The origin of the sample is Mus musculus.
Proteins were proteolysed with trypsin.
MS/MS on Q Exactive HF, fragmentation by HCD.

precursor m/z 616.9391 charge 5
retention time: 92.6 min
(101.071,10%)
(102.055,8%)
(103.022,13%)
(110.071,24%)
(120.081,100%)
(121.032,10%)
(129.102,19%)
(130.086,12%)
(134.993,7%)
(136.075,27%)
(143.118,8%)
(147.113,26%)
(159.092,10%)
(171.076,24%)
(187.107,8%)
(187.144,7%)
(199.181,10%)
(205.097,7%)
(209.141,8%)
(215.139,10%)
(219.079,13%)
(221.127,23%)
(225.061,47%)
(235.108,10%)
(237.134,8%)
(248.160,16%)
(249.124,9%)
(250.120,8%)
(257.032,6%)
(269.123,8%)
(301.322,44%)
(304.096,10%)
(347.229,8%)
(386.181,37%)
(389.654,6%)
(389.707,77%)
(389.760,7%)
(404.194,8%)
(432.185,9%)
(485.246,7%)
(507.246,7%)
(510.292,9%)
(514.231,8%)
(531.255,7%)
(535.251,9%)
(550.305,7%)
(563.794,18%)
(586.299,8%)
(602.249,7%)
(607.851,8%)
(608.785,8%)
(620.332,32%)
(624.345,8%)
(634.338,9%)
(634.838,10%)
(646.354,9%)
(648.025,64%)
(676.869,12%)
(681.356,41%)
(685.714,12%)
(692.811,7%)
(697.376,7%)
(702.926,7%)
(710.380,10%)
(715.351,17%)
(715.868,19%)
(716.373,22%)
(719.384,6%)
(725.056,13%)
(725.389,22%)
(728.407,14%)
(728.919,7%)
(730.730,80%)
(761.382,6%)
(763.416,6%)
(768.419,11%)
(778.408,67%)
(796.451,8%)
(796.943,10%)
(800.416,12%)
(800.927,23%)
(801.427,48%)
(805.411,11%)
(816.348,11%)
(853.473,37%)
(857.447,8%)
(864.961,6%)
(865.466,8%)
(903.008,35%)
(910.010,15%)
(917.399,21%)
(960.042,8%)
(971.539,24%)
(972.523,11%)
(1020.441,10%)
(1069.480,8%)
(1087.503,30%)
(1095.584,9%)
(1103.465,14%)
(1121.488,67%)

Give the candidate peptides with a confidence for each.
TFHVNSGNRLLLQEVRLPDLPGNYVTK 99%

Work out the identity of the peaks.
120.08 [F immonium]; 730.73 [b19^3+]; 389.71 [y7^2+]; 778.41 [y7]; 681.36 [y6]; 386.18 [b3]; 620.33 [b11^2+]; 136.08 [Y immonium]; 147.11 [y1]; 110.07 [H immonium]; 221.13 [a2]; 800.93 [y14^2+]; 129.10 [y1-18]; 563.79 [b10^2+]; 248.16 [y2]; 676.87 [b12^2+]; 130.09 [y1-17]; 805.41 [b14^2+]; 768.42 [b20^3+]; 101.07 [Q immonium]; 1095.58 [b19^2+]; 249.12 [b2]; 432.19 [internal PGNY]; 510.29 [y4]; 237.13 [internal HV]; 347.23 [y3]; 624.35 [y5]; 269.12 [internal PGN]; 865.47 [y15^2+ M+1]; 209.14 [internal HV-28]; 102.06 [E immonium]; 485.25 [b4]; 531.26 [internal PGNYV]; 507.25 [b9^2+]; 864.96 [y15^2+]; 761.38 [y7-17]

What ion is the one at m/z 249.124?
m/z: 249.124 | Ion: b2 | Description: the first 2 residues (TF), charge 1+

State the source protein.
Pregnancy zone protein (Pzp, Q61838), residues 1307 to 1333.